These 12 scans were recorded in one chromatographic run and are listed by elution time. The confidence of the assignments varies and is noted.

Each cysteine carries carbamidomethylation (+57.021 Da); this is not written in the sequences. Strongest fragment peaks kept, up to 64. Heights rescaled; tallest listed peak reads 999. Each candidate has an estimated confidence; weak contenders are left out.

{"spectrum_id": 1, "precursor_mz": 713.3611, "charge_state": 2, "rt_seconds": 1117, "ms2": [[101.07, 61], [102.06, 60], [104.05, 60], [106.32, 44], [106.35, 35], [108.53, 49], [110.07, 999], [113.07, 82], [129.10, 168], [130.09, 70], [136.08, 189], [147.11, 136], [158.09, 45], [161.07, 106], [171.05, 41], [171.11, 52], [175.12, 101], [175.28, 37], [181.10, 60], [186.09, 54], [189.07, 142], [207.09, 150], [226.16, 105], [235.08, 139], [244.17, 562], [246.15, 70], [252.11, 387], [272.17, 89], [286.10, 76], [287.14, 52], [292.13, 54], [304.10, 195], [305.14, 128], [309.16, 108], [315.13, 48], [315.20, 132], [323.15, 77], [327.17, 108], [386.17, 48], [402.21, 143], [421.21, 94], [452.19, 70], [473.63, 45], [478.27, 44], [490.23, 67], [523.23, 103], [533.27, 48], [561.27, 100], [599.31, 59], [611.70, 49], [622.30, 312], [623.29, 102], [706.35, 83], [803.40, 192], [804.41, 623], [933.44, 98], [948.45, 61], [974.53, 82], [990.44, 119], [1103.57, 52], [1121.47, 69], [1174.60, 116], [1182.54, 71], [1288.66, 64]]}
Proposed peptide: HNAEAVPTQYAPK
Certainty: 99%
Modified residues: none
Elemental formula: C63H96N18O20
Monoisotopic mass: 1424.7048 Da
Explained intensity: 59%
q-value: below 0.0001
Labelled peaks: 101.07 is imm(Q), 102.06 is imm(E), 110.07 is imm(H), 129.10 is y1-H2O, 130.09 is y1-NH3, 136.08 is imm(Y), 147.11 is y1, 158.09 is int(NA-CO), 171.11 is int(AV), 186.09 is int(NA), 226.16 is y2-H2O, 235.08 is b2-NH3, 244.17 is y2, 252.11 is b2, 292.13 is int(QY), 305.14 is b3-H2O, 309.16 is int(PTQ-H2O), 315.13 is int(NAE), 315.20 is y3, 323.15 is b3, 327.17 is int(PTQ), 386.17 is int(NAEA), 452.19 is b4, 478.27 is y4, 490.23 is int(PTQY), 523.23 is b5, 561.27 is int(PTQYA), 622.30 is b6, 948.45 is b9, 974.53 is y9, 1103.57 is y10, 1288.66 is y12

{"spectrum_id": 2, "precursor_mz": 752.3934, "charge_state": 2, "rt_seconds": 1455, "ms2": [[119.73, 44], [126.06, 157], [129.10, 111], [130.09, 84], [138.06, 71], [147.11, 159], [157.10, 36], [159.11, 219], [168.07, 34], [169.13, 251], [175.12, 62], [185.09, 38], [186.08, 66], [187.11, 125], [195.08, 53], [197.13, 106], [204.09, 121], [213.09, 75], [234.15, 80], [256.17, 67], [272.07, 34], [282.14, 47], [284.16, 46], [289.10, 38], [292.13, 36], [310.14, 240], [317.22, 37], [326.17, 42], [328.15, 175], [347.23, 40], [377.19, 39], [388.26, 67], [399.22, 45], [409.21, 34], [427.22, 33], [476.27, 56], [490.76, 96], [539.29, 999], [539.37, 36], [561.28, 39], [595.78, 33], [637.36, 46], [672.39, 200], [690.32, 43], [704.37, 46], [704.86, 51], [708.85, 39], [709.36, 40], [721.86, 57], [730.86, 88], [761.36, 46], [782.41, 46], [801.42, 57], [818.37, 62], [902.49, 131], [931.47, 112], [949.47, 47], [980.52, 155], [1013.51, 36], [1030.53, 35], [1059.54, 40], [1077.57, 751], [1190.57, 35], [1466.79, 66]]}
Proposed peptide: [+42.0106]-TSPVPPTHQEAGLK
Certainty: 99%
Modified residues: acetylation on the N-terminus
Elemental formula: C66H106N18O22
Monoisotopic mass: 1502.7729 Da
Explained intensity: 59%
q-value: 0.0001
Labelled peaks: 129.10 is y1-H2O, 130.09 is y1-NH3, 147.11 is y1, 157.10 is int(SP-CO), 169.13 is int(PV-CO), 185.09 is int(SP), 197.13 is int(PV), 213.09 is b2-H2O, 284.16 is int(SPV), 310.14 is b3-H2O, 317.22 is y3, 328.15 is b3, 388.26 is y4, 399.22 is a4, 409.21 is b4-H2O, 427.22 is b4, 490.76 is y9 2+, 539.29 is y10 2+, 561.28 is int(PPTHQ), 637.36 is y12 2+, 690.32 is int(PPTHQE), 704.37 is b7-H2O, 782.41 is y7, 980.52 is y9, 1077.57 is y10

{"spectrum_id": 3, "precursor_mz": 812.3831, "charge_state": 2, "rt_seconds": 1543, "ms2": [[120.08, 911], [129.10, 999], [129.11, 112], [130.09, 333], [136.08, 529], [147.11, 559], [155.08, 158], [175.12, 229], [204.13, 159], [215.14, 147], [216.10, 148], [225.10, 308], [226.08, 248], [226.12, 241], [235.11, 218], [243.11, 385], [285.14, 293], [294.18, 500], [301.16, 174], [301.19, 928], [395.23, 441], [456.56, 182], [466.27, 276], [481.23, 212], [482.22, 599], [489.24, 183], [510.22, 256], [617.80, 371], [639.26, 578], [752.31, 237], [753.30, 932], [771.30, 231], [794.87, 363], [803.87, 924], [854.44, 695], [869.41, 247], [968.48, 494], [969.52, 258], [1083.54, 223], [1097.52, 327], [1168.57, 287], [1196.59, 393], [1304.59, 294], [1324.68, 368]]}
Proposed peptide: QNFHENPQYATFK
Certainty: 99%
Modified residues: none
Elemental formula: C74H102N20O22
Monoisotopic mass: 1622.7478 Da
Explained intensity: 63%
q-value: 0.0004
Labelled peaks: 120.08 is imm(F), 129.10 is y1-H2O, 130.09 is y1-NH3, 136.08 is imm(Y), 147.11 is y1, 225.10 is b2-H2O, 226.08 is b2-NH3, 226.12 is int(PQ), 235.11 is int(YA), 243.11 is b2, 294.18 is y2, 395.23 is y3, 466.27 is y4, 510.22 is b4-NH3, 617.80 is y10 2+, 639.26 is b5-NH3, 752.31 is b6-H2O, 753.30 is b6-NH3, 803.87 is precursor-NH3 2+, 854.44 is y7, 968.48 is y8, 1097.52 is y9

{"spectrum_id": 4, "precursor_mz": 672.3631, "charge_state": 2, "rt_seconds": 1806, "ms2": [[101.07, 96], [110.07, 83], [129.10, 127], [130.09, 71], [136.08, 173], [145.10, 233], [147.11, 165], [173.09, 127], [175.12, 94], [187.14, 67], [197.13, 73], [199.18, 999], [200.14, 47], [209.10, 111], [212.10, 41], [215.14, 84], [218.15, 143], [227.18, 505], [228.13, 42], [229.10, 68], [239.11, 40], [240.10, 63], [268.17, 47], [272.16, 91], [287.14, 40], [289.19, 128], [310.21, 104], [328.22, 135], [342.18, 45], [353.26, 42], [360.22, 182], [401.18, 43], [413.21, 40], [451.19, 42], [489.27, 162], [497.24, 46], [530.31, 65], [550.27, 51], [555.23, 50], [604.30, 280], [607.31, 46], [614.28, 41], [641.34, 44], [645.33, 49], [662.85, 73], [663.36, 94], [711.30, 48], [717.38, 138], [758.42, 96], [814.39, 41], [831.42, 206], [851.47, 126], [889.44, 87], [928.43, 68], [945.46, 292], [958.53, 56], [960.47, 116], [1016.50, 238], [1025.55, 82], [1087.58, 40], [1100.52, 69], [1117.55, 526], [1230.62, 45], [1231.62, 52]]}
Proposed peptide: ILTANNLDEAAAK
Certainty: 99%
Modified residues: none
Elemental formula: C57H98N16O21
Monoisotopic mass: 1342.7092 Da
Explained intensity: 76%
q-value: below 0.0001
Labelled peaks: 129.10 is y1-H2O, 130.09 is y1-NH3, 145.10 is int(TA-CO), 147.11 is y1, 173.09 is int(TA), 187.14 is int(LT-CO), 197.13 is int(LT-H2O), 199.18 is a2, 200.14 is y2-H2O, 215.14 is int(LT), 218.15 is y2, 227.18 is b2, 228.13 is int(NL), 229.10 is int(NN), 272.16 is y3-NH3, 287.14 is int(TAN), 289.19 is y3, 310.21 is b3-H2O, 328.22 is b3, 342.18 is int(NNL), 360.22 is y4, 401.18 is int(TANN), 413.21 is int(ANNL), 489.27 is y5, 550.27 is y11-H2O 2+, 604.30 is y6, 607.31 is y12-NH3 2+, 663.36 is precursor-H2O 2+, 717.38 is y7, 814.39 is y8-NH3, 831.42 is y8, 928.43 is y9-NH3, 945.46 is y9, 1016.50 is y10, 1100.52 is y11-NH3, 1117.55 is y11, 1230.62 is y12, 1231.62 is y12 isotope

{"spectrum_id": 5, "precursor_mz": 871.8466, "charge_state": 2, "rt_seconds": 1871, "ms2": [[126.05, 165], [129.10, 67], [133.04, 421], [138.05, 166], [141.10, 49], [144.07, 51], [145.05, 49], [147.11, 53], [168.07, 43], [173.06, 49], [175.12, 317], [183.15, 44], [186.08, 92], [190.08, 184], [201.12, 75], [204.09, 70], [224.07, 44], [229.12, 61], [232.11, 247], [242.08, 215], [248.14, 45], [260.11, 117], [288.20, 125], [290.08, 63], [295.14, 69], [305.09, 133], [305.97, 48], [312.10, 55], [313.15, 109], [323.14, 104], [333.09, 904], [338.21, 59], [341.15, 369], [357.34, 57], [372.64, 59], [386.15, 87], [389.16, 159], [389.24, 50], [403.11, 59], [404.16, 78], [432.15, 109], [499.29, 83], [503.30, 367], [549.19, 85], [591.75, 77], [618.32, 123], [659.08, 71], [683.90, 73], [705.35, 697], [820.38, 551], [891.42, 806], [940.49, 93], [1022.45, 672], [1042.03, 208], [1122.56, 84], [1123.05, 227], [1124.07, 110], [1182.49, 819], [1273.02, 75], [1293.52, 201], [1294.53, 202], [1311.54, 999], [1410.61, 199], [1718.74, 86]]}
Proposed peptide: GDCVECMADSDNTIR
Certainty: 99%
Modified residues: only the fixed ones
Elemental formula: C65H107N21O29S3
Monoisotopic mass: 1741.6706 Da
Explained intensity: 69%
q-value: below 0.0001
Labelled peaks: 133.04 is imm(C(cam)), 173.06 is b2, 175.12 is y1, 201.12 is int(VE-CO), 229.12 is int(VE), 232.11 is int(CV-CO), 260.11 is int(CV), 288.20 is y2, 290.08 is int(EC), 305.09 is a3, 333.09 is b3, 389.24 is y3, 432.15 is b4, 503.30 is y4, 591.75 is y10 2+, 618.32 is y5, 705.35 is y6, 820.38 is y7, 891.42 is y8, 1022.45 is y9, 1182.49 is y10, 1293.52 is y11-H2O, 1294.53 is y11-H2O isotope, 1311.54 is y11, 1410.61 is y12

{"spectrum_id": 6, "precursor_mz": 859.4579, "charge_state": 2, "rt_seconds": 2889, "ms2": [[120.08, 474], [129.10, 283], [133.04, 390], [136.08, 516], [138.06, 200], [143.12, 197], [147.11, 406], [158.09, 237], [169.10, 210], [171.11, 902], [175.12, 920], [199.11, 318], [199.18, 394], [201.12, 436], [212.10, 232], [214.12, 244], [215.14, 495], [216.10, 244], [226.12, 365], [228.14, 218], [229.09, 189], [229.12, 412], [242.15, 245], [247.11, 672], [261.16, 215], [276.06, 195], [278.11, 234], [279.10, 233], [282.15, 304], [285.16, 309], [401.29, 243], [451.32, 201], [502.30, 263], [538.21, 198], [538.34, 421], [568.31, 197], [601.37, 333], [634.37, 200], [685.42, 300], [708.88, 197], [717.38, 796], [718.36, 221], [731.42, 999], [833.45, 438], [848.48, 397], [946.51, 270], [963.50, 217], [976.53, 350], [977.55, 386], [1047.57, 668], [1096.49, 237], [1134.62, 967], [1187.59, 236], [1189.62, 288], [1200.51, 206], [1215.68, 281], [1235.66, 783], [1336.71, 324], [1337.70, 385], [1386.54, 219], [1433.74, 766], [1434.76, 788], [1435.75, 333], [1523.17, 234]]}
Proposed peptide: VANPTTSAQYFHLLR
Certainty: 99%
Modified residues: none
Elemental formula: C78H120N22O22
Monoisotopic mass: 1716.8948 Da
Explained intensity: 45%
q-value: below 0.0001
Labelled peaks: 120.08 is imm(F), 136.08 is imm(Y), 143.12 is a2, 158.09 is y1-NH3, 171.11 is b2, 175.12 is y1, 199.11 is int(PT), 212.10 is int(NP), 285.16 is b3, 401.29 is y3, 538.34 is y4, 685.42 is y5, 708.88 is y12-NH3 2+, 717.38 is y12 2+, 848.48 is y6, 976.53 is y7, 1047.57 is y8, 1134.62 is y9, 1235.66 is y10, 1336.71 is y11, 1337.70 is y11 isotope, 1433.74 is y12

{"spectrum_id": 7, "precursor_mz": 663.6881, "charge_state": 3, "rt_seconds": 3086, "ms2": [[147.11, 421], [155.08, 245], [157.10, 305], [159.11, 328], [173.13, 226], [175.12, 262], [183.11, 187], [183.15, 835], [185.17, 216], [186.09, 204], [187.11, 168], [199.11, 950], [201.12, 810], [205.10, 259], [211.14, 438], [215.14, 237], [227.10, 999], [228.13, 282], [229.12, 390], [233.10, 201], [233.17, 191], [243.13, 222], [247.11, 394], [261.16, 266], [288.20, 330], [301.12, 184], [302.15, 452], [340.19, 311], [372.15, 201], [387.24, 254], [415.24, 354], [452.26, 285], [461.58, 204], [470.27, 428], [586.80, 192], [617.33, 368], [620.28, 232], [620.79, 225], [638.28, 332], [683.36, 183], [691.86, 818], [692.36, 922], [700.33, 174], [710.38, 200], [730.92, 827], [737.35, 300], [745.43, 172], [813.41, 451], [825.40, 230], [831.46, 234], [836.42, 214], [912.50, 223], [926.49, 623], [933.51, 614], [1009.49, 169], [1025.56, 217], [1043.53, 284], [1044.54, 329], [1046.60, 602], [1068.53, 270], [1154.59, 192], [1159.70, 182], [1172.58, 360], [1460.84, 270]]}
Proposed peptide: VEDGQPGFIISTFKPTPR
Certainty: 90%
Modified residues: none
Elemental formula: C91H141N23O27
Monoisotopic mass: 1988.0367 Da
Explained intensity: 26%
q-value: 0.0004
Labelled peaks: 175.12 is y1, 201.12 is a2, 229.12 is b2, 301.12 is int(DGQ), 302.15 is int(PGF), 415.24 is y7-NH3 2+, 452.26 is y4-H2O, 470.27 is y4, 730.92 is y13 2+, 745.43 is y6, 933.51 is y8, 1046.60 is y9, 1159.70 is y10, 1460.84 is y13

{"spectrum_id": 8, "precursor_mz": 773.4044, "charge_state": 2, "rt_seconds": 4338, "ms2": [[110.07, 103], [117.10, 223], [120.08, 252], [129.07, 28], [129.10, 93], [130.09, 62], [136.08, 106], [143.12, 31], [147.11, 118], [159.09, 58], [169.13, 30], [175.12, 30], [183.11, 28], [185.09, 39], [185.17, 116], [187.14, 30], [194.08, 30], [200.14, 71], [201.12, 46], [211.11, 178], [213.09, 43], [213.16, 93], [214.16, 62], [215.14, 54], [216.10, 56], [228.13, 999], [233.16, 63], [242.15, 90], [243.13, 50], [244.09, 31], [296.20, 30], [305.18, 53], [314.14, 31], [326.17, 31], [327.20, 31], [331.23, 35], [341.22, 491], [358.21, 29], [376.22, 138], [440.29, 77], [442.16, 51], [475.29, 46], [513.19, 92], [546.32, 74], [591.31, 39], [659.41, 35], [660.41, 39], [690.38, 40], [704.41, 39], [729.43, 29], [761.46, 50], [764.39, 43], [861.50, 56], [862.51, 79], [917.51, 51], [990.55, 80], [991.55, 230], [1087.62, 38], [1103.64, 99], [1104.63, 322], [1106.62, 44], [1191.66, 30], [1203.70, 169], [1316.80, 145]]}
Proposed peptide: QDTNAVQVVMEALK
Certainty: 90%
Modified residues: none
Elemental formula: C65H112N18O23S
Monoisotopic mass: 1544.7868 Da
Explained intensity: 12%
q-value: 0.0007
Labelled peaks: 129.10 is y1-H2O, 130.09 is y1-NH3, 147.11 is y1, 216.10 is a2, 244.09 is b2, 331.23 is y3, 442.16 is b4-NH3, 513.19 is b5-NH3, 591.31 is y5, 690.38 is y6, 764.39 is precursor-H2O 2+, 917.51 is y8, 1087.62 is y10
Probable second peptide in the scan: VQLVIETTLAVAGTK, 2+, precursor 771.96. Ions: 228.13 is b2, 305.18 is y3, 341.22 is b3, 376.22 is y4, 440.29 is b4, 475.29 is y5, 546.32 is y6, 659.41 is y7, 861.50 is y9, 990.55 is y10

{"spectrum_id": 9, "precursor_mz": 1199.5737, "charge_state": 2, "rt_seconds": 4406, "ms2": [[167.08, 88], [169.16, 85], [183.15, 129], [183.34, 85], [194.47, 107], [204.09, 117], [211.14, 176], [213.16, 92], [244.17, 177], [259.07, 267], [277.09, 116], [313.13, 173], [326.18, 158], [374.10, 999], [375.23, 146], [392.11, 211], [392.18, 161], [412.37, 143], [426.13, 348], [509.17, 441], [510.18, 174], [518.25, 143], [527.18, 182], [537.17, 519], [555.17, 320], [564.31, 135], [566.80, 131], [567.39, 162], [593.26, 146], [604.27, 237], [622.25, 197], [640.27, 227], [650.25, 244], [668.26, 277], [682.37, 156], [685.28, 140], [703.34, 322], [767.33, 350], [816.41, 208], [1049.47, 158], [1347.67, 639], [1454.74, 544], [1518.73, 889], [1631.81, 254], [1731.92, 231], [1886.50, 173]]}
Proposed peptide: EM[+15.9949]DYIVLPIDM[+15.9949]ETIDNVVEK
Certainty: 90%
Modified residues: oxidation on M2 and oxidation on M11
Elemental formula: C104H168N22O38S2
Monoisotopic mass: 2397.1331 Da
Explained intensity: 57%
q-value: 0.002
Labelled peaks: 183.15 is int(LP-CO), 211.14 is int(LP), 213.16 is int(IV), 259.07 is b2-H2O, 277.09 is b2, 374.10 is b3-H2O, 375.23 is y3, 392.11 is b3, 392.18 is int(DYI), 426.13 is int(M[+15.9949]DY), 527.18 is a4, 537.17 is b4-H2O, 555.17 is b4, 650.25 is b5-H2O, 668.26 is b5, 767.33 is b6, 816.41 is y14 2+, 1454.74 is y13-CH4SO, 1518.73 is y13, 1631.81 is y14

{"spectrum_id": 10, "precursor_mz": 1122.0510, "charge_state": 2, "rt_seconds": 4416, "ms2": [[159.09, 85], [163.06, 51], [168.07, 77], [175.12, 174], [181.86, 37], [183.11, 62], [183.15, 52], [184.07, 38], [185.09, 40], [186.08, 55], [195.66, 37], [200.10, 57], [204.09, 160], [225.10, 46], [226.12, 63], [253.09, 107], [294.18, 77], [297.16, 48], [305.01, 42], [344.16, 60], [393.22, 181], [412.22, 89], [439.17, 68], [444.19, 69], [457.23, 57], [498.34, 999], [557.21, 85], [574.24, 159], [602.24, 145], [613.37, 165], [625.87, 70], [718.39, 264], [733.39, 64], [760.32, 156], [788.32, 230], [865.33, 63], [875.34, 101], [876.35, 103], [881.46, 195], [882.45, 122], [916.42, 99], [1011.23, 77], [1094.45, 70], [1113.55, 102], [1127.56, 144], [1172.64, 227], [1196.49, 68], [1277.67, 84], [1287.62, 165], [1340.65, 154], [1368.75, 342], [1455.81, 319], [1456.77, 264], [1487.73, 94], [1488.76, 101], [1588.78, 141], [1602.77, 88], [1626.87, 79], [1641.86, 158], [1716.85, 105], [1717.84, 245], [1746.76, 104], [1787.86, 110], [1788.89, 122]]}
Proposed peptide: WYDHWSPVPYAIDDPLLR
Certainty: 90%
Modified residues: none
Elemental formula: C108H147N25O28
Monoisotopic mass: 2242.0847 Da
Explained intensity: 41%
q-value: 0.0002
Labelled peaks: 159.09 is imm(W), 175.12 is y1, 294.18 is int(PVP), 439.17 is int(DHW), 498.34 is y4, 574.24 is a4, 602.24 is b4, 613.37 is y5, 760.32 is a5, 788.32 is b5, 875.34 is b6, 881.46 is y15-NH3 2+, 1113.55 is precursor-NH3 2+, 1172.64 is y10, 1368.75 is y12, 1641.86 is y14

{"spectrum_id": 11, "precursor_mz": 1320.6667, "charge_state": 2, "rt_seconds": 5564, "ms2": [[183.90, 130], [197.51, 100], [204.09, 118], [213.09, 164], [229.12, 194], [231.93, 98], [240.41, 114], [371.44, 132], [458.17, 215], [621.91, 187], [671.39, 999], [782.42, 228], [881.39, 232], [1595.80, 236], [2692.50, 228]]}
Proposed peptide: DLVPDMNLFYAQYASIQPWIQK
Certainty: 60%
Labelled peaks: 213.09 is int(PD), 229.12 is b2, 458.17 is int(PDMN), 671.39 is y5, 782.42 is y6-NH3, 1595.80 is y13

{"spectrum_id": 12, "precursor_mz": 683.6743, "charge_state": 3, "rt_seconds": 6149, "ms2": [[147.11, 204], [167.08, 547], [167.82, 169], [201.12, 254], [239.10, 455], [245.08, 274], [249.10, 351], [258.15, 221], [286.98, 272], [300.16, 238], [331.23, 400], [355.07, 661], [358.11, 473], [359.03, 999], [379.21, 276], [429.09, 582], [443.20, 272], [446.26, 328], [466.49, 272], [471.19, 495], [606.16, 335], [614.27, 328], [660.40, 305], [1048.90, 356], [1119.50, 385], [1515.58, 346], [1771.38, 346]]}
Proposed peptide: [-17.0265]-QMDLLQHFYETTLDALK
Certainty: 90%
Modified residues: cyclisation to pyroglutamate on the N-terminus
Elemental formula: C93H141N21O29S
Monoisotopic mass: 2047.9925 Da
Explained intensity: 27%
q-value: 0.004
Labelled peaks: 147.11 is y1, 300.16 is int(LDA), 331.23 is y3, 358.11 is b3, 443.20 is a4, 446.26 is y4, 471.19 is b4, 660.40 is y6

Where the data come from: Cleavage enzyme: trypsin. Fragmentation method: HCD.